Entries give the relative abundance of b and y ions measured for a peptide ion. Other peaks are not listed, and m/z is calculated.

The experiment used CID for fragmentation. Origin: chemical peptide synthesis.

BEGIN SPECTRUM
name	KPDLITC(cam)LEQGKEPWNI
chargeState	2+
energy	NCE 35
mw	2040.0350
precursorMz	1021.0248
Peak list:
341.18 <551> [b3]
432.22 <403> [y3]
454.27 <259> [b4]
471.26 <108> [b8^2+]
486.25 <187> [y8^2+]
529.28 <5737> [y4]
567.35 <1787> [b5]
599.81 <453> [b10^2+]
607.31 <144> [y10^2+]
628.32 <72> [b11^2+]
658.32 <1150> [y5]
668.40 <891> [b6]
687.33 <148> [y11^2+]
692.37 <319> [b12^2+]
756.89 <399> [b13^2+]
786.41 <927> [y6]
794.40 <184> [y13^2+]
805.42 <1033> [b14^2+]
828.43 <1376> [b7]
843.44 <3266> [y7]
898.46 <4851> [b15^2+]
908.45 <3598> [y15^2+]
941.51 <2627> [b8]
955.48 <9999> [b16^2+]
956.98 <3552> [y16^2+]
971.49 <1139> [y8]
1070.56 <3081> [b9]
1100.54 <1339> [y9]
1198.61 <3071> [b10]
1213.62 <860> [y10]
1255.64 <834> [b11]
1373.65 <895> [y11]
1383.73 <2946> [b12]
1474.70 <1842> [y12]
1512.77 <6415> [b13]
1587.78 <641> [y13]
1609.83 <150> [b14]
1700.87 <1261> [y14]
1815.89 <1384> [y15]
1912.95 <65> [y16]
END SPECTRUM

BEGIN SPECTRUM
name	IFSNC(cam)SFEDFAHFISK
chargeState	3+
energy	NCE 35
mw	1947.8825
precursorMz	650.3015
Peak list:
234.14 <119> [y2]
261.16 <514> [b2]
316.18 <31> [y5^2+]
347.23 <27> [y3]
348.19 <69> [b3]
351.70 <22> [y6^2+]
425.23 <132> [y7^2+]
462.23 <81> [b4]
482.75 <136> [y8^2+]
494.30 <119> [y4]
547.27 <48> [y9^2+]
620.80 <317> [y10^2+]
622.27 <331> [b5]
631.36 <201> [y5]
664.32 <365> [y11^2+]
702.39 <88> [y6]
709.30 <7> [b6]
744.33 <583> [y12^2+]
801.84 <544> [b13^2+]
844.87 <9999> [y14^2+]
849.46 <170> [y7]
856.37 <13> [b7]
858.38 <97> [b14^2+]
901.90 <61> [b15^2+]
964.49 <24> [y8]
985.41 <16> [b8]
1100.44 <66> [b9]
1240.60 <17> [y10]
1318.54 <7> [b11]
1327.63 <11> [y11]
1455.60 <34> [b12]
1602.67 <10> [b13]
END SPECTRUM

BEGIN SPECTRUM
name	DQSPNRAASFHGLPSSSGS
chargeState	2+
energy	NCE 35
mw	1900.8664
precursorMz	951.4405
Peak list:
331.12 <106> [b3]
337.14 <197> [y4]
424.17 <156> [y5]
428.18 <102> [b4]
464.22 <50> [b9^2+]
488.23 <46> [y10^2+]
521.22 <8564> [y6]
542.22 <192> [b5]
567.26 <159> [y12^2+]
606.28 <291> [b11^2+]
634.30 <1568> [y7]
634.79 <1568> [b12^2+]
691.33 <3281> [y8]
691.33 <3281> [b13^2+]
698.32 <630> [b6]
739.86 <598> [b14^2+]
769.36 <607> [b7]
783.38 <826> [b15^2+]
786.38 <2651> [y16^2+]
826.89 <515> [b16^2+]
828.38 <2805> [y9]
829.90 <2600> [y17^2+]
840.40 <1701> [b8]
870.41 <1031> [b17^2+]
893.93 <5180> [y18^2+]
898.92 <2314> [b18^2+]
927.43 <1296> [b9]
975.45 <558> [y10]
1062.49 <1418> [y11]
1074.50 <2229> [b10]
1133.52 <436> [y12]
1204.56 <365> [y13]
1211.56 <3879> [b11]
1268.58 <1174> [b12]
1360.66 <155> [y14]
1381.66 <9999> [b13]
1474.70 <54> [y15]
1478.71 <19> [b14]
1571.76 <198> [y16]
1652.78 <21> [b16]
1658.79 <69> [y17]
1739.81 <8> [b17]
END SPECTRUM

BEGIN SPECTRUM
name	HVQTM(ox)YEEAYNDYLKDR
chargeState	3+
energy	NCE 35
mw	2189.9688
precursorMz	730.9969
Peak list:
237.13 <1716> [b2]
266.17 <41> [y4^2+]
290.15 <597> [y2]
307.14 <46> [b5^2+]
347.70 <1625> [y5^2+]
365.19 <322> [b3]
388.67 <65> [b6^2+]
405.21 <271> [y6^2+]
418.24 <978> [y3]
453.19 <528> [b7^2+]
462.23 <769> [y7^2+]
466.24 <370> [b4]
517.72 <499> [b8^2+]
531.32 <1527> [y4]
543.76 <672> [y8^2+]
553.23 <284> [b9^2+]
579.28 <1761> [y9^2+]
613.28 <1944> [b5]
634.77 <543> [b10^2+]
643.80 <1175> [y10^2+]
691.79 <52> [b11^2+]
694.39 <1784> [y5]
708.33 <510> [y11^2+]
749.30 <352> [b12^2+]
776.34 <1421> [b6]
789.86 <443> [y12^2+]
809.42 <1716> [y6]
830.83 <87> [b13^2+]
863.37 <408> [y13^2+]
887.37 <353> [b14^2+]
905.38 <1350> [b7]
913.90 <2785> [y14^2+]
923.46 <3318> [y7]
951.42 <104> [b15^2+]
977.93 <9999> [y15^2+]
1008.94 <2627> [b16^2+]
1027.46 <4167> [y16^2+]
1034.42 <1774> [b8]
1086.52 <2055> [y8]
1105.46 <2329> [b9]
1157.56 <943> [y9]
1268.53 <472> [b10]
1286.60 <738> [y10]
1382.57 <74> [b11]
1415.64 <174> [y11]
1497.60 <278> [b12]
1578.71 <70> [y12]
1660.66 <64> [b13]
1725.74 <13> [y13]
1773.74 <40> [b14]
1826.79 <19> [y14]
END SPECTRUM

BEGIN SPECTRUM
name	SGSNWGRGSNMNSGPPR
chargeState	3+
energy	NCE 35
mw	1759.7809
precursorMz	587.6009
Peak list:
175.12 <130> [y1]
185.12 <174> [y3^2+]
232.09 <333> [b3]
257.14 <163> [y5^2+]
272.17 <175> [y2]
314.16 <515> [y6^2+]
346.14 <564> [b4]
369.22 <2798> [y3]
373.17 <81> [b7^2+]
379.68 <843> [y7^2+]
426.25 <5639> [y4]
436.71 <1031> [y8^2+]
445.20 <541> [b9^2+]
480.22 <242> [y9^2+]
502.22 <1413> [b10^2+]
508.73 <1260> [y10^2+]
513.28 <6962> [y5]
532.22 <2373> [b5]
567.74 <4445> [b11^2+]
615.29 <9999> [y12^2+]
624.76 <3388> [b12^2+]
627.32 <5952> [y6]
668.28 <2683> [b13^2+]
696.79 <752> [b14^2+]
708.33 <5209> [y13^2+]
745.32 <607> [b15^2+]
745.34 <607> [b7]
758.36 <1462> [y7]
765.35 <3344> [y14^2+]
793.84 <303> [b16^2+]
802.36 <301> [b8]
808.87 <1767> [y15^2+]
837.38 <357> [y16^2+]
872.40 <594> [y8]
889.39 <476> [b9]
959.44 <44> [y9]
1003.43 <669> [b10]
1016.46 <219> [y10]
1134.47 <341> [b11]
1248.52 <69> [b12]
1392.57 <6> [b14]
END SPECTRUM

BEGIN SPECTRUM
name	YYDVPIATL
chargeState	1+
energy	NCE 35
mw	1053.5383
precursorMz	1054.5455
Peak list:
304.19 <47> [y3]
327.13 <57> [b2]
417.27 <44> [y4]
442.16 <587> [b3]
514.32 <9999> [y5]
541.23 <552> [b4]
613.39 <390> [y6]
638.28 <285> [b5]
728.42 <170> [y7]
751.37 <1180> [b6]
822.40 <2903> [b7]
891.48 <48> [y8]
923.45 <3340> [b8]
END SPECTRUM

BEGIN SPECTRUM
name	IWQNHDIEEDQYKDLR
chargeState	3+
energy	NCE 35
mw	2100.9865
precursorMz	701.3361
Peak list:
202.12 <3> [y3^2+]
266.17 <21> [y4^2+]
288.20 <2756> [y2]
300.17 <266> [b2]
340.17 <36> [b5^2+]
397.68 <64> [b6^2+]
403.23 <308> [y3]
411.73 <60> [y6^2+]
428.23 <86> [b3]
454.22 <29> [b7^2+]
469.24 <261> [y7^2+]
531.32 <211> [y4]
533.76 <345> [y8^2+]
542.27 <115> [b4]
583.27 <67> [b9^2+]
598.28 <161> [y9^2+]
640.78 <207> [b10^2+]
679.33 <821> [b5]
694.39 <283> [y5]
704.81 <34> [b11^2+]
712.34 <173> [y11^2+]
780.87 <686> [y12^2+]
786.34 <149> [b12^2+]
794.36 <255> [b6]
822.45 <259> [y6]
837.89 <609> [y13^2+]
850.39 <122> [b13^2+]
901.92 <984> [y14^2+]
907.90 <9999> [b14^2+]
937.47 <162> [y7]
964.44 <151> [b15^2+]
994.96 <293> [y15^2+]
1036.48 <202> [b8]
1066.52 <46> [y8]
1165.53 <214> [b9]
1195.56 <94> [y9]
1280.55 <267> [b10]
1308.64 <63> [y10]
1408.61 <97> [b11]
1423.67 <14> [y11]
1560.73 <5> [y12]
1571.68 <49> [b12]
END SPECTRUM

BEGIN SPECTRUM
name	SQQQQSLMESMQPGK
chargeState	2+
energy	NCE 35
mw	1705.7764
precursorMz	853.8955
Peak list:
301.19 <5551> [y3]
344.16 <320> [b3]
388.68 <40> [y7^2+]
429.25 <1069> [y4]
454.20 <133> [y8^2+]
472.22 <536> [b4]
554.26 <189> [y10^2+]
560.29 <1193> [y5]
600.27 <1092> [b5]
618.29 <102> [y11^2+]
647.32 <3457> [y6]
682.32 <226> [y12^2+]
687.31 <1048> [b6]
746.35 <2839> [y13^2+]
776.36 <3291> [y7]
800.39 <1539> [b7]
810.38 <435> [y14^2+]
907.40 <4460> [y8]
931.43 <2021> [b8]
1020.49 <1512> [y9]
1060.47 <2160> [b9]
1107.52 <3974> [y10]
1147.50 <1432> [b10]
1235.58 <1961> [y11]
1278.55 <1411> [b11]
1363.63 <1482> [y12]
1406.60 <9999> [b12]
1491.69 <508> [y13]
1503.66 <137> [b13]
1560.68 <373> [b14]
END SPECTRUM

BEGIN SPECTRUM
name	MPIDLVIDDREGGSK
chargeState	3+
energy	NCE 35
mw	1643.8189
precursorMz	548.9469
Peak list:
229.10 <538> [b2]
234.14 <32> [y2]
239.12 <17> [y5^2+]
291.17 <12> [y3]
317.17 <223> [y6^2+]
342.18 <332> [b3]
348.19 <101> [y4]
374.68 <2529> [y7^2+]
432.20 <82> [y8^2+]
457.21 <122> [b4]
477.23 <47> [y5]
488.74 <126> [y9^2+]
538.27 <561> [y10^2+]
570.30 <69> [b5]
594.81 <706> [y11^2+]
633.33 <83> [y6]
652.33 <1576> [y12^2+]
669.36 <153> [b6]
706.35 <55> [b13^2+]
708.87 <4716> [y13^2+]
748.36 <238> [y7]
749.86 <191> [b14^2+]
757.40 <9999> [y14^2+]
782.45 <39> [b7]
863.39 <47> [y8]
897.48 <563> [b8]
976.47 <47> [y9]
1012.50 <40> [b9]
1075.54 <21> [y10]
1188.62 <8> [y11]
1303.65 <4> [y12]
END SPECTRUM

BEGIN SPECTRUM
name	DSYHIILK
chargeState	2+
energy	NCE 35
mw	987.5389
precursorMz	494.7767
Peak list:
147.11 <939> [y1]
203.07 <360> [b2]
252.10 <68> [b4^2+]
260.20 <2230> [y2]
308.64 <43> [b5^2+]
312.22 <755> [y5^2+]
365.18 <148> [b6^2+]
366.13 <188> [b3]
373.28 <1229> [y3]
393.75 <2619> [y6^2+]
421.72 <263> [b7^2+]
437.26 <9999> [y7^2+]
486.36 <7509> [y4]
503.19 <850> [b4]
616.27 <1628> [b5]
623.42 <2988> [y5]
729.36 <2154> [b6]
786.49 <1280> [y6]
842.44 <2751> [b7]
873.52 <72> [y7]
END SPECTRUM

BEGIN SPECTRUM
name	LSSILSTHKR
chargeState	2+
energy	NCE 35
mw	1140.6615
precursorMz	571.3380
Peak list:
175.12 <846> [y1]
201.12 <489> [b2]
288.16 <600> [b3]
303.21 <738> [y2]
314.68 <389> [y5^2+]
371.22 <865> [y6^2+]
401.24 <1191> [b4]
420.23 <9> [b8^2+]
427.76 <1649> [y7^2+]
440.27 <1786> [y3]
471.28 <7240> [y8^2+]
484.28 <170> [b9^2+]
514.80 <4780> [y9^2+]
541.32 <2568> [y4]
601.36 <44> [b6]
628.35 <9999> [y5]
702.40 <36> [b7]
741.44 <8349> [y6]
839.46 <580> [b8]
854.52 <1255> [y7]
941.55 <1621> [y8]
967.56 <2522> [b9]
1028.58 <275> [y9]
END SPECTRUM